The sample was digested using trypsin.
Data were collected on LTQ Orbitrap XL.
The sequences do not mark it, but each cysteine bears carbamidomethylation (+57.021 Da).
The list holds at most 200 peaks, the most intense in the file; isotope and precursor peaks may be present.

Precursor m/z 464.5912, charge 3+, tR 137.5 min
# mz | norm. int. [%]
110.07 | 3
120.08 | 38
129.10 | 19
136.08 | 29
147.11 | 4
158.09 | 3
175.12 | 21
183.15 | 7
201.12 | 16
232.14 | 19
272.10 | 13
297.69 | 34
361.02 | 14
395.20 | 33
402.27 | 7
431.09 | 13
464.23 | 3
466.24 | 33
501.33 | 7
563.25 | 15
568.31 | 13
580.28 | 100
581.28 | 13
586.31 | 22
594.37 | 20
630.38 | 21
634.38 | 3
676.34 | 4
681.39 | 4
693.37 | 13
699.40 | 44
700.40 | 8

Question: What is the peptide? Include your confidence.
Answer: KNIETLLNAYGR
Posterior probability: 99%

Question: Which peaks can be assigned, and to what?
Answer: imm. Y at 136.08, y1-NH3 at 158.09, y1 at 175.12, y2 at 232.14, y3 at 395.20, y4 at 466.24, y5-NH3 at 563.25, b5-H2O at 568.31, y5 at 580.28, y5+i at 581.28, b5 at 586.31, y6-NH3 at 676.34, b6-H2O at 681.39, y6 at 693.37, b6 at 699.40

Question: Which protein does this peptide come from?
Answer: Glycosyl transferase WbpY (wbpY, Q88LX6), residues 214 to 225.

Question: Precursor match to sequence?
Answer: The calculated m/z comes out at 464.5929, for an error of -3.7 ppm.

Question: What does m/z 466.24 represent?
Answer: It is y4 at m/z 466.24: the last 4 residues (AYGR), charge 1+.